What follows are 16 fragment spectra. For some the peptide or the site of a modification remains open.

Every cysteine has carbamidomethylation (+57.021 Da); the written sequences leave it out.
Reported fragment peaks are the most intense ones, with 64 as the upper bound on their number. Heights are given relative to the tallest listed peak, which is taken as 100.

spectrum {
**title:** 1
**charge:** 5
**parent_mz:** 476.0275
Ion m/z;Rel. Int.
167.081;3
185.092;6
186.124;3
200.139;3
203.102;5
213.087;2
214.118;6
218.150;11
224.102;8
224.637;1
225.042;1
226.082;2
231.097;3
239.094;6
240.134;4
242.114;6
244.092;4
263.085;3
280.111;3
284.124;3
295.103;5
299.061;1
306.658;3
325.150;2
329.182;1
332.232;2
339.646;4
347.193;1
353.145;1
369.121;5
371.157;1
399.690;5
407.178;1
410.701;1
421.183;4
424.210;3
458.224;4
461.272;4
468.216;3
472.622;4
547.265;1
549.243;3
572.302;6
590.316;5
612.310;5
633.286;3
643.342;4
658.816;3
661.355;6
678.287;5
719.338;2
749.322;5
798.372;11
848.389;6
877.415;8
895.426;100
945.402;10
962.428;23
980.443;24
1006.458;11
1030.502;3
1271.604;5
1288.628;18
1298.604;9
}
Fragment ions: 218.150 is y2; 347.193 is y3; 612.310 is y5; 306.658 is y5^2; 798.372 is y7; 399.690 is y7^2; 895.426 is y8; 980.443 is b8; 547.265 is b9^2; 200.139 is y2-H2O; 329.182 is y3-H2O; 458.224 is y4-NH3; 1006.458 is y9-H2O; 633.286 is y12-H2O^2; 240.134 is b2-H2O; 848.389 is b7-H2O; 962.428 is b8-H2O; 472.622 is precursor-NH3^5; 185.092 is internal TT-H2O; 203.102 is internal TT; 213.087 is internal TE-H2O; 226.082 is internal EN-H2O; 231.097 is internal TE; 244.092 is internal EN; 284.124 is internal EPG; 421.183 is internal PGEH; 549.243 is internal PGEHQ; 678.287 is internal PGEHQE
Interpretation: EKVHENENIGTTEPGEHQEAK
Certainty: good
Could also be: -
Matched intensity: 62%; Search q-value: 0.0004; Protein match: SPARC-like protein 1 (SPARCL1, Q14515); Protein positions: 388-408

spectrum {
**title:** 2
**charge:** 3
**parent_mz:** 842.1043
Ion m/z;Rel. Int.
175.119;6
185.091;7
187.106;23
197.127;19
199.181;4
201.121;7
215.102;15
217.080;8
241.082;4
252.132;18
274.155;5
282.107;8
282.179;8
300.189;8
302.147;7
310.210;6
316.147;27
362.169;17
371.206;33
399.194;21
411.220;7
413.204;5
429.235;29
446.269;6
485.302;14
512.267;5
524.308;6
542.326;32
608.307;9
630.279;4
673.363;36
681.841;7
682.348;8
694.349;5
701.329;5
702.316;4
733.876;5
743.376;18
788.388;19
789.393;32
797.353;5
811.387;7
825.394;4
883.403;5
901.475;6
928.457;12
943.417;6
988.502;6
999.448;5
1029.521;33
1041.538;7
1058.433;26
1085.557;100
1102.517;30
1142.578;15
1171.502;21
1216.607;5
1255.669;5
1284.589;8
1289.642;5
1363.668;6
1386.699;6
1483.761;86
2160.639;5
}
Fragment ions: 485.302 is y4; 542.326 is y5; 673.363 is y6; 788.388 is y7; 901.475 is y8; 988.502 is y9; 1085.557 is y10; 1289.642 is y12; 1386.699 is y13; 1483.761 is y14; 201.121 is b2; 300.189 is b3; 928.457 is b8; 1041.538 is b9; 608.307 is y11-NH3^2; 282.179 is b3-H2O; 524.308 is b5-H2O; 185.091 is internal PS; 187.106 is internal SV; 252.132 is internal PPG; 302.147 is internal PGF; 316.147 is internal SID
Interpretation: LSVLEEEQLPPGFPSIDMGPQLK
Certainty: firm
Could also be: -
Matched intensity: 49%; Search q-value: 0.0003; Protein match: Receptor-type tyrosine-protein phosphatase F (PTPRF, P10586); Protein positions: 122-144

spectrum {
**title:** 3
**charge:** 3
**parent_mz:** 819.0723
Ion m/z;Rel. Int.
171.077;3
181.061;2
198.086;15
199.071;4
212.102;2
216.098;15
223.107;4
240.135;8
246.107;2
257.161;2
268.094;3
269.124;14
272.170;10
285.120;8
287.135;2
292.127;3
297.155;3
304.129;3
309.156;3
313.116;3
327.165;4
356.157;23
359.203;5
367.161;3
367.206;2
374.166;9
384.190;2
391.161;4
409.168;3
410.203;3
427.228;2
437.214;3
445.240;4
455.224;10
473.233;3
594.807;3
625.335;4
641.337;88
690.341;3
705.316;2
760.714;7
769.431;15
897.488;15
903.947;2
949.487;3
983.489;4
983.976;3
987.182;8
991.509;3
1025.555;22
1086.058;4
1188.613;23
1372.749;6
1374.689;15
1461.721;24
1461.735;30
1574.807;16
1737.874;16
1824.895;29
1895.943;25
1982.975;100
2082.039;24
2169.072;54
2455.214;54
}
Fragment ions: 272.170 is y2; 625.335 is y6; 1895.943 is y16; 1982.975 is y17; 2082.039 is y18; 2169.072 is y19; 287.135 is b3; 374.166 is b4; 473.233 is b5; 983.489 is y17-NH3^2; 269.124 is b3-H2O; 356.157 is b4-H2O; 455.224 is b5-H2O; 983.976 is b18-H2O^2; 445.240 is a5; 2455.214 is precursor; 297.155 is internal QAP
Interpretation: ASQSVSSSYLSWYQQKPGQAPR
Certainty: good
Could also be: -
Matched intensity: 44%; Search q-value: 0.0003; Protein match: Immunoglobulin kappa variable 3D-7 (IGKV3D-7, A0A0C4DH55); Protein positions: 48-69

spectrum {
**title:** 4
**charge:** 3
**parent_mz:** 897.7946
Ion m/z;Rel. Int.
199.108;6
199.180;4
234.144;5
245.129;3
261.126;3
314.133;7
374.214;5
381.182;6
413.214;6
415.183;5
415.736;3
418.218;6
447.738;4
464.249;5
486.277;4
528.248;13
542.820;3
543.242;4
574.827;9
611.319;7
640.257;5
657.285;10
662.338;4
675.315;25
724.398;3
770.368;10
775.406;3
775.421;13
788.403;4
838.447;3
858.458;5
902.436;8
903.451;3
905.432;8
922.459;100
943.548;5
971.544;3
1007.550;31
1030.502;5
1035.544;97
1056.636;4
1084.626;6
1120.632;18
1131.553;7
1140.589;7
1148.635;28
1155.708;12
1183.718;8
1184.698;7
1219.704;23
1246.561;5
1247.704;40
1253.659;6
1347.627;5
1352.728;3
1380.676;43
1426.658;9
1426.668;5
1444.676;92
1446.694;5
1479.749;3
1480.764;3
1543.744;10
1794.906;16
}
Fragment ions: 234.144 is y2; 381.182 is y3; 528.248 is y4; 675.315 is y5; 788.403 is y6; 902.436 is y7; 1030.502 is y8; 1131.553 is y9; 1246.561 is y10; 1347.627 is y11; 1444.676 is y12; 1543.744 is y13; 418.218 is b3; 662.338 is b5; 775.421 is b6; 922.459 is b7; 1035.544 is b8; 1148.635 is b9; 574.827 is b9^2; 1247.704 is b10; 464.249 is y4-CH4SO; 611.319 is y5-CH4SO; 724.398 is y6-CH4SO; 838.447 is y7-CH4SO; 1380.676 is y12-CH4SO; 1426.668 is y12-H2O; 1479.749 is y13-CH4SO; 858.458 is b7-CH4SO; 905.432 is b7-NH3; 971.544 is b8-CH4SO; 1084.626 is b9-CH4SO; 1007.550 is a8; 1120.632 is a9; 1219.704 is a10; 199.108 is internal PT; 245.129 is internal PF; 261.126 is internal LM(ox); 314.133 is internal PTD; 415.183 is internal PTDT; 543.242 is internal PTDTQ; 657.285 is internal PTDTQN; 1480.764 is y13-CH4SO iso1
Interpretation: FNRPFLM(ox)IIVPTDTQNIFFM(ox)SK
Certainty: firm
Could also be: -
Matched intensity: 84%; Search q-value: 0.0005; Protein match: Alpha-1-antichymotrypsin (SERPINA3, P01011); Protein positions: 395-416

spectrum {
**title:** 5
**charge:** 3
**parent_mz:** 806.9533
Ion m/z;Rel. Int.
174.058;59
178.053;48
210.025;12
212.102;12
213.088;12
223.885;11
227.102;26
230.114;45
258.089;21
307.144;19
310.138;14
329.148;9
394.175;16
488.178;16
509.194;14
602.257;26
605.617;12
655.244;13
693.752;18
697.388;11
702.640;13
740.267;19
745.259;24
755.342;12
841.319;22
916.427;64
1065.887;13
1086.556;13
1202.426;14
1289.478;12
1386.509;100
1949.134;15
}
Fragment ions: 307.144 is y2; 394.175 is y3; 740.267 is y6; 841.319 is y7; 1202.426 is y11; 1386.509 is y13; 693.752 is y13^2; 1065.887 is y19^2; 174.058 is b1; 213.088 is internal DP; 227.102 is internal PE; 258.089 is internal CP; 488.178 is internal PETC
Interpretation: (ac)-MDPETCPCPSGGSCTCADSCK
Certainty: firm
Could also be: -
Matched intensity: 48%; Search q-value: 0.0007; Protein match: Metallothionein-3 (MT3, P25713); Protein positions: 1-21

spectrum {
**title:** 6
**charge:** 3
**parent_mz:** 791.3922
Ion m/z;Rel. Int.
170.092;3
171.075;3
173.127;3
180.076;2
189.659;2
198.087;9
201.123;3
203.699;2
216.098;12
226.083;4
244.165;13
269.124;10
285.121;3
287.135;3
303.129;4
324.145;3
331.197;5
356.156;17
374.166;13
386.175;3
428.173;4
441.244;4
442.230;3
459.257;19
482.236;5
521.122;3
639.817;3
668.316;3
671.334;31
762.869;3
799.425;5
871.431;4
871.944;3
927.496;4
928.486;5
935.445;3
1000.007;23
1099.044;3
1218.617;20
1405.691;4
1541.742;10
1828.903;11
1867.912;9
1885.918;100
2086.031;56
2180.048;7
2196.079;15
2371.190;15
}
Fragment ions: 244.165 is y2; 331.197 is y3; 459.257 is y4; 671.334 is y6; 799.425 is y7; 927.496 is y8; 1218.617 is y10; 1541.742 is y12; 871.431 is y14^2; 1828.903 is y15; 1885.918 is y16; 1000.007 is y17^2; 2086.031 is y18; 287.135 is b3; 374.166 is b4; 441.244 is y4-H2O; 442.230 is y4-NH3; 762.869 is y12-NH3^2; 1867.912 is y16-H2O; 2196.079 is y19-H2O; 1099.044 is y19-NH3^2; 269.124 is b3-H2O; 356.156 is b4-H2O; 173.127 is internal SI-CO; 198.087 is internal SQ-H2O; 201.123 is internal SI; 216.098 is internal SQ; 285.121 is internal SQS-H2O; 303.129 is internal SQS; 324.145 is internal HW; 428.173 is internal PDQS
Interpretation: ASQSIGSSLHWYQQKPDQSPK
Certainty: firm
Could also be: -
Matched intensity: 86%; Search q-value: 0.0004

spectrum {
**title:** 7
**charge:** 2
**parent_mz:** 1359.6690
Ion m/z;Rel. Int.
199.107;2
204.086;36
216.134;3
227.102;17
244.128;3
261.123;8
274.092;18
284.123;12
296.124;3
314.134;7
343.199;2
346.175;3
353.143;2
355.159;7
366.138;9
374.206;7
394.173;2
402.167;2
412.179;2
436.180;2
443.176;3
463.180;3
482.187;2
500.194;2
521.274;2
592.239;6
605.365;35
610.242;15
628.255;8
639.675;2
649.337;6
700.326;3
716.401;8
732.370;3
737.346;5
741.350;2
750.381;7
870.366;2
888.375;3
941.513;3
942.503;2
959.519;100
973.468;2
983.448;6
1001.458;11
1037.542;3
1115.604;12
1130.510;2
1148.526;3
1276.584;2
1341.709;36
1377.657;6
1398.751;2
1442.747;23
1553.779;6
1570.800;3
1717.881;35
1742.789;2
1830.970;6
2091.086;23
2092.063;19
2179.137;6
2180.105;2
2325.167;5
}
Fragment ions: 605.365 is y5; 959.519 is y8; 1115.604 is y10; 1341.709 is y12; 1442.747 is y13; 1570.800 is y14; 1717.881 is y15; 1830.970 is y16; 2091.086 is y18; 412.179 is b5; 628.255 is b7; 888.375 is b9; 1001.458 is b10; 1148.526 is b11; 1276.584 is b12; 1377.657 is b13; 716.401 is y6-NH3; 941.513 is y8-H2O; 942.503 is y8-NH3; 1553.779 is y14-NH3; 1037.542 is y18-NH3^2; 394.173 is b5-H2O; 610.242 is b7-H2O; 870.366 is b9-H2O; 983.448 is b10-H2O; 1130.510 is b11-H2O; 1742.789 is b17-NH3; 973.468 is a10; 199.107 is internal TP; 227.102 is internal PE; 261.123 is internal PY; 284.123 is internal GPE; 296.124 is internal PES-H2O; 314.134 is internal PES; 346.175 is internal PTF; 355.159 is internal PEQ; 374.206 is internal PYI; 443.176 is internal PESE; 521.274 is internal PYIF; 649.337 is internal PYIFQ; 700.326 is internal PEQPTF; 750.381 is internal PYIFQT
Interpretation: GAGPESEPYIFQTPEGVPEQPTFLK
Certainty: good
Could also be: -
Matched intensity: 77%; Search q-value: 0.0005; Protein match: Neural cell adhesion molecule L1-like protein (CHL1, O00533); Protein positions: 899-923

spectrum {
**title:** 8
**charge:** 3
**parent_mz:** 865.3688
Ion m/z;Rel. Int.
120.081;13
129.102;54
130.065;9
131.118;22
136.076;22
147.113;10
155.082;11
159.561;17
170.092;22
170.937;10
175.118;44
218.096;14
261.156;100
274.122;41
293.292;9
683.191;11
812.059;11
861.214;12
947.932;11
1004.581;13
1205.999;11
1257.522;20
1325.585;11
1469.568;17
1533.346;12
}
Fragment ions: none
Interpretation: no confident match

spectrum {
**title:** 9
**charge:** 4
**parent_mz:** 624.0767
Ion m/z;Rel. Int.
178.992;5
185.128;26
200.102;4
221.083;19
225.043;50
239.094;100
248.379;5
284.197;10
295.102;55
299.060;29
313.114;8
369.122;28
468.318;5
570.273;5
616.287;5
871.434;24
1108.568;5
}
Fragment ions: 1108.568 is y10; 185.128 is b2; 468.318 is b5
Interpretation: IALLGGGKAWSDDTSQLGPDKHAR
Certainty: tentative
Could also be: -

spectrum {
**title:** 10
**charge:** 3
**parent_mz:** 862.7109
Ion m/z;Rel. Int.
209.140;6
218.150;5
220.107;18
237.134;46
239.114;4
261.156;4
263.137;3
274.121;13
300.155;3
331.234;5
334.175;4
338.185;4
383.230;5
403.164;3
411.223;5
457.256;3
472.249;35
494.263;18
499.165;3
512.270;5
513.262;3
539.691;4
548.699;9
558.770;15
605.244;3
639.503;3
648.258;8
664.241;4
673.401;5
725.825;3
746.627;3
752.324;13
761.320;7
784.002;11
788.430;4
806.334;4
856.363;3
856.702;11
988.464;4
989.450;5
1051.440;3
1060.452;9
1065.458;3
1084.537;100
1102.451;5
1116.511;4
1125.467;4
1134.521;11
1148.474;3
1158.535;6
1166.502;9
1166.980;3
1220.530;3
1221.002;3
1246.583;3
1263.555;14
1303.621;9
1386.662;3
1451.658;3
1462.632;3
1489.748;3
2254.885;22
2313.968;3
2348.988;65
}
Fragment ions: none
Interpretation: none found

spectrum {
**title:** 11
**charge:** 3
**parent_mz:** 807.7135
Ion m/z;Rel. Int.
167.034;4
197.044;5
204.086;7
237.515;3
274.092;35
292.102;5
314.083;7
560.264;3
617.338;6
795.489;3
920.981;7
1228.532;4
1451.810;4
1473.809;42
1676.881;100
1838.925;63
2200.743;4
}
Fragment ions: none
Interpretation: none found

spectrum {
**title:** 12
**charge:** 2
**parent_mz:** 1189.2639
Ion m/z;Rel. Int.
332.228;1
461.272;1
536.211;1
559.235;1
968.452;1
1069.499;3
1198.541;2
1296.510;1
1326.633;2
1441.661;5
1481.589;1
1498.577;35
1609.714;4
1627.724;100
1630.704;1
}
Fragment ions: none
Interpretation: unknown

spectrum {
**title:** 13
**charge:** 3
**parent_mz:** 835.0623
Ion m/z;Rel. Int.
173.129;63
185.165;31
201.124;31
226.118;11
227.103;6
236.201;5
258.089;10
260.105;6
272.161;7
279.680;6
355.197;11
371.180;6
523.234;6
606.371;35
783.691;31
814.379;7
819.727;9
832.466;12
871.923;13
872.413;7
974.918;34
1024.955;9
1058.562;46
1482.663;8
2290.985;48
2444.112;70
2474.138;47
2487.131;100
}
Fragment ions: 606.371 is y5; 832.466 is y7; 1058.562 is y9; 871.923 is y15^2; 201.124 is b2; 272.161 is b3; 355.197 is b4-H2O; 173.129 is a2
Interpretation: SLATLCDGPCPCLPEPEPPKHK
Certainty: good
Could also be: -
Matched intensity: 32%; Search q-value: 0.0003; Protein match: Testican-1 (SPOCK1, Q08629); Protein positions: 171-192

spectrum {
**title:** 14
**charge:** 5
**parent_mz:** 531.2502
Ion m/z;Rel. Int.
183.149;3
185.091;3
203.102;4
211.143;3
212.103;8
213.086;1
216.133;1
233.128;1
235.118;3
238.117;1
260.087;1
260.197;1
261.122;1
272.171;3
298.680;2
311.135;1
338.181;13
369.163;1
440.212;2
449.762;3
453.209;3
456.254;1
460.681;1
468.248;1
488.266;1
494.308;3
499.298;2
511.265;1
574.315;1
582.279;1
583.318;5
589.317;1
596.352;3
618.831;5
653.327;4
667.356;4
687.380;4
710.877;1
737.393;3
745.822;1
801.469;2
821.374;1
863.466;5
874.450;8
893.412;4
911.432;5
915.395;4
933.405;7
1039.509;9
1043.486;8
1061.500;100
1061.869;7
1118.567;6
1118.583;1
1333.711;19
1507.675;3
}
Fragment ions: 260.197 is y2; 494.308 is y4; 737.393 is y6; 874.450 is y7; 511.265 is y8^2; 1118.567 is y9; 1507.675 is y12; 203.102 is b2; 821.374 is b7; 745.822 is y12-NH3^2; 185.091 is b2-H2O
Interpretation: TTCTKTQPNLDNCPFHDQPHLK
Certainty: good
Could also be: -
Matched intensity: 12%; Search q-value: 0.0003; Protein match: Cystatin-C (CST3, P01034); Protein positions: 97-118

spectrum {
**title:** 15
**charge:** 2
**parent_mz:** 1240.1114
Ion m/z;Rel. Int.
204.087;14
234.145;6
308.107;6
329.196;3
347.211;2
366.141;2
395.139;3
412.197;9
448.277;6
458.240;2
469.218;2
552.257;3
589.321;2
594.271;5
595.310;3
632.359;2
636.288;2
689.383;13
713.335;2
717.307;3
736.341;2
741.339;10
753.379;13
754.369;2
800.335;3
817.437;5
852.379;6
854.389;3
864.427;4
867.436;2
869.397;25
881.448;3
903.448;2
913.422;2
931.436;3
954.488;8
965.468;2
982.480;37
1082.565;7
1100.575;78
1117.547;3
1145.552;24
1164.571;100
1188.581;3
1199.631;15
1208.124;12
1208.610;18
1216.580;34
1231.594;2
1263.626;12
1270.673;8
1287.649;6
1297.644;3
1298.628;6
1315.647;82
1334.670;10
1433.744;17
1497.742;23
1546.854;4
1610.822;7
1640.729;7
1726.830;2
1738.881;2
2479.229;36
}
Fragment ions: 234.145 is y2; 448.277 is y4; 595.310 is y5; 753.379 is y7; 881.448 is y8; 1164.571 is y10; 1263.626 is y11; 1334.670 is y12; 1497.742 is y13; 1610.822 is y14; 1738.881 is y15; 347.211 is b3; 594.271 is b5; 741.339 is b6; 869.397 is b7; 982.480 is b8; 1145.552 is b9; 1216.580 is b10; 1315.647 is b11; 1726.830 is b14; 632.359 is y6-CH4SO; 689.383 is y7-CH4SO; 817.437 is y8-CH4SO; 1100.575 is y10-CH4SO; 1270.673 is y12-CH4SO; 1433.744 is y13-CH4SO; 329.196 is b3-H2O; 852.379 is b7-NH3; 1297.644 is b11-H2O; 1298.628 is b11-NH3; 954.488 is a8; 1117.547 is a9; 1188.581 is a10; 1287.649 is a11; 1231.594 is precursor-NH3^2; 308.107 is internal FC; 395.139 is internal FCS; 412.197 is internal PWQ; 469.218 is internal PWQG; 717.307 is internal PWQGTM(ox)
Interpretation: KAFCSFQIYAVPWQGTM(ox)TLSK
Certainty: firm
Could also be: -
Matched intensity: 80%; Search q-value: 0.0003; Protein match: Cystatin-C (CST3, P01034); Protein positions: 120-140

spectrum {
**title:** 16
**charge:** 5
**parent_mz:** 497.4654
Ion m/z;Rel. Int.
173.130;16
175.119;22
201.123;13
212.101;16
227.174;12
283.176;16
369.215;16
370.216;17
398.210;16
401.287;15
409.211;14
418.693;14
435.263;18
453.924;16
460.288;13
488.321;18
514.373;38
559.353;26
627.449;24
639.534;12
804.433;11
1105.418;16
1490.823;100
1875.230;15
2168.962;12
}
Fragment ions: 175.119 is y1; 401.287 is y3; 488.321 is y4; 559.353 is y5; 435.263 is y9^2; 201.123 is b2; 173.130 is a2; 212.101 is internal PGG; 369.215 is internal ALSP
Interpretation: VTASDPLDTLGSEGALSPGGVASLLR
Certainty: tentative
Could also be: -

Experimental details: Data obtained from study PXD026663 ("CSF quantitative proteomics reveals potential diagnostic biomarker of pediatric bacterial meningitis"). This one is from Homo sapiens. The proteins underwent trypsin digestion. The mass spectrometer used for acquisition was Q Exactive. These are deconvoluted peaks, so an ion of higher charge, the precursor included, can appear at its 1+ m/z.